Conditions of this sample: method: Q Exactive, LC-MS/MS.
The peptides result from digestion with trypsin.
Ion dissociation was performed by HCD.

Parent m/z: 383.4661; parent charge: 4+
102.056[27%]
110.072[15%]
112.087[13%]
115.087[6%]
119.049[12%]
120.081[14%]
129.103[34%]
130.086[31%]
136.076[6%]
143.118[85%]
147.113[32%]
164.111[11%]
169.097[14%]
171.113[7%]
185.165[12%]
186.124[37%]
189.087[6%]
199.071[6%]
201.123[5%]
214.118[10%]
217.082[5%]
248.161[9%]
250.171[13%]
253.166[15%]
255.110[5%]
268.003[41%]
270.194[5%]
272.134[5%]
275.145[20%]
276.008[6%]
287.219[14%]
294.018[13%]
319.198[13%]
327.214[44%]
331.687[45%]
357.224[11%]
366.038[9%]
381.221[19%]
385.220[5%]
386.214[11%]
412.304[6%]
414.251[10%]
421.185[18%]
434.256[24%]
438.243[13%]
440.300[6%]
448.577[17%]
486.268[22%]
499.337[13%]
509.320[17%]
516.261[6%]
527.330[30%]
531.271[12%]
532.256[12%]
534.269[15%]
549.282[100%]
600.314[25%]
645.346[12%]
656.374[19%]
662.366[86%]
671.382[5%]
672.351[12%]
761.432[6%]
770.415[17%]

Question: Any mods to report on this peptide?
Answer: None to report.

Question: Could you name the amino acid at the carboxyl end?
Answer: Lysine [K].

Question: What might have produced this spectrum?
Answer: GIRLSENVIDRMK
Match confidence: high
Could also be: -

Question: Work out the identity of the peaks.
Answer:
102.056  imm E
112.087  imm R-NH3
129.103  y1-H2O
130.086  y1-NH3
143.118  a2
147.113  y1
164.111  b3++
171.113  b2
186.124  internal NV-CO
189.087  internal SE-CO
199.071  internal SE-H2O
201.123  internal LS
214.118  internal NV
217.082  internal SE
270.194  internal IR
272.134  internal DR
275.145  y4++
327.214  b3
331.687  y5++
357.224  internal RLS
381.221  y6++
385.220  internal IDR
412.304  a4
434.256  y3
438.243  y7++
440.300  b4
486.268  internal RLSE
499.337  a5
509.320  b5-H2O
516.261  internal IDRM
527.330  b5
531.271  y4-H2O
532.256  y4-NH3
549.282  y4
645.346  y5-NH3
656.374  b6
662.366  y5
761.432  y6
770.415  b7

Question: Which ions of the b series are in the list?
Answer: b2, b3, b4, b5, b6 and b7.